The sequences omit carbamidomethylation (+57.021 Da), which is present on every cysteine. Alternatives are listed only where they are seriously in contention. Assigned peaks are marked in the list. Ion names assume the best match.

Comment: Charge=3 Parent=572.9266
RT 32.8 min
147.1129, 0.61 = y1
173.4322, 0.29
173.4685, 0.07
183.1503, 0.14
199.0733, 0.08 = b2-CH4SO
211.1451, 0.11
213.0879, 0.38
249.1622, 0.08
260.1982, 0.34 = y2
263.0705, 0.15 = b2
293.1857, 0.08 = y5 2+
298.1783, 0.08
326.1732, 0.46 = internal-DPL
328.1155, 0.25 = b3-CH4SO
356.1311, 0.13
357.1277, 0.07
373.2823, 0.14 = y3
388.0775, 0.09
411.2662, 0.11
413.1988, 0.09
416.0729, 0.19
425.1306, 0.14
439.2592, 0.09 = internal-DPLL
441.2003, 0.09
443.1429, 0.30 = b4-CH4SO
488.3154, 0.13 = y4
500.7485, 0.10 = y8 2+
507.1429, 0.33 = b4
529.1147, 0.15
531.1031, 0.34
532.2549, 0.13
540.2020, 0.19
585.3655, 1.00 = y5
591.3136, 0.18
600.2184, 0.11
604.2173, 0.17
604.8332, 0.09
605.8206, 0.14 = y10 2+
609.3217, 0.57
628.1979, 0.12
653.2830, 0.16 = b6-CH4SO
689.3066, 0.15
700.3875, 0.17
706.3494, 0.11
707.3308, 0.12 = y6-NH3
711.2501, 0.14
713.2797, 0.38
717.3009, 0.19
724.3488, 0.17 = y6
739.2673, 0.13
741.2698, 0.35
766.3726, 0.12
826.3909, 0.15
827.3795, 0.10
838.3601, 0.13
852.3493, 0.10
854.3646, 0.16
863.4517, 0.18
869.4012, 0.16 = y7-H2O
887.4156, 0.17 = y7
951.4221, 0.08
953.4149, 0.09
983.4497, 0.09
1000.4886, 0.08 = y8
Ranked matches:
1. M[+15.9949]DEDPLLYDPDIIK, carrying an aluminium ion in place of three protons (+23.958 Da) at an undetermined site - 0.90
Taxon: Fusobacterium nucleatum
Neutral mass: 1715.758 Da

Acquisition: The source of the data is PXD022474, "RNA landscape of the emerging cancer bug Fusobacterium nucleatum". Material from Fusobacterium nucleatum subsp. nucleatum ATCC 23726 was analysed. The sample: strain: ATCC 23726. The protein sample was treated with trypsin for digestion. Instrument and fragmentation method: Orbitrap Fusion, HCD.